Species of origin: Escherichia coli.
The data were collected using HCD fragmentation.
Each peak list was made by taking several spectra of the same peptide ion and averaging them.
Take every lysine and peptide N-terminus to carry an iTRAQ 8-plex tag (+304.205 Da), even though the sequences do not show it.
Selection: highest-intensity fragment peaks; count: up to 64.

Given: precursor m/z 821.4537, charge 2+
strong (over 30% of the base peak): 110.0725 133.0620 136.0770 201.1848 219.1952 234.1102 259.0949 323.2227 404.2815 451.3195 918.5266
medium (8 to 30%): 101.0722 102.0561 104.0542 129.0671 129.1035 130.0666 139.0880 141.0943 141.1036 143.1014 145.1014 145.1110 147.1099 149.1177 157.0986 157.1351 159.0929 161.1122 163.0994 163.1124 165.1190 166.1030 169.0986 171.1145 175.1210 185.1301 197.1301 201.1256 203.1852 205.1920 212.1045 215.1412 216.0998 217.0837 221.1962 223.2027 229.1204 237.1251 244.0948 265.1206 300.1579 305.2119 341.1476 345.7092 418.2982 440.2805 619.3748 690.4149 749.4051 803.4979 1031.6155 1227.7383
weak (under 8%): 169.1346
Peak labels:
133.0620: y1
234.1102: y2
404.2815: b1
619.3748: b3
690.4149: b4
803.4979: b5
918.5266: b6
1031.6155: b7
216.0998: y2-H2O
217.0837: y2-NH3
1227.7383: b9-H2O
300.1579: int(ALD)
101.0722: immonium Q
136.0770: immonium Y
305.2119: intact tag
Putative IDs:
1) VSQALDILTYTN | confident
Modified residues: only the fixed ones
Chemical formula: C66[13C]7H120N17[15N]O24
Calculated mass: 1640.8928 Da
Bond coverage: 8 of 11
Organism: Escherichia coli